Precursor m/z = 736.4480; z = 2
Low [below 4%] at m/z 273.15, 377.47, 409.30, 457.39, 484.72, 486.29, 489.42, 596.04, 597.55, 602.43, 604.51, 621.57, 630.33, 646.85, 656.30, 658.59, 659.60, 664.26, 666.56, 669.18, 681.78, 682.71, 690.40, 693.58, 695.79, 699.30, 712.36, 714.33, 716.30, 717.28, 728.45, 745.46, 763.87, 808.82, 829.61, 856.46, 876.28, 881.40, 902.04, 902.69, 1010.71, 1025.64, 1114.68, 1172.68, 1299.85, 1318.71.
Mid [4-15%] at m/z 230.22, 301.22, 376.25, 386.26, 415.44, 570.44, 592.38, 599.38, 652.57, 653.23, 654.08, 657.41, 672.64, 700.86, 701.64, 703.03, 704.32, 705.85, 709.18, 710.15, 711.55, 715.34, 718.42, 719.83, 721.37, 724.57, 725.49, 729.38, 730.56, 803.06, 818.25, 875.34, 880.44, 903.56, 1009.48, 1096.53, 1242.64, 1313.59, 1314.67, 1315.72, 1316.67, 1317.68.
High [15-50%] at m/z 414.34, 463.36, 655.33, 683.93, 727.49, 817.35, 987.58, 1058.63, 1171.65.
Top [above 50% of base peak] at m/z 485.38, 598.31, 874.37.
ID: (+229.16)-ALAIGPQESK(+229.16) (0.99)
Chemical formula: C60[13C]8H116N14[15N]2O19; Mass error: +0.2 ppm; Matched intensity: 61%; Bond coverage: 8 of 9; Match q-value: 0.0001; Protein: Rab11 family-interacting protein 5 (Rab11fip5, Q6ZQ33); Residues: 957-966; Protein's organism: Mus musculus
Peak annotations:
874.37,y6
598.31,b4
485.38,b3
987.58,y7
727.49,precursor-18(2+)
817.35,y5
655.33,b5
1058.63,y8
414.34,b2
463.36,y2
1171.65,y9
301.22,b1
1009.48,b8
376.25,y1
875.34,y6 isotope
592.38,y3
880.44,b7
599.38,b4 isotope
1096.53,b9
818.25,y5 isotope
570.44,a4
386.26,a2
415.44,b2 isotope
457.39,a3
1172.68,y9 isotope
273.15,a1
486.29,b3 isotope
881.40,b7 isotope
656.30,b5 isotope

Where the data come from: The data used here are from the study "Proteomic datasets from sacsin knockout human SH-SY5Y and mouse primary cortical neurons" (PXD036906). The sample material stems from Mus musculus. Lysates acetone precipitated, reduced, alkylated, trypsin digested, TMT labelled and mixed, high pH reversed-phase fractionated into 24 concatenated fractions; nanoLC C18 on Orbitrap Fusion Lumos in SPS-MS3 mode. Digestion was done with trypsin. The fragmentation method was CID. Fragment tolerance: 0.5 m/z.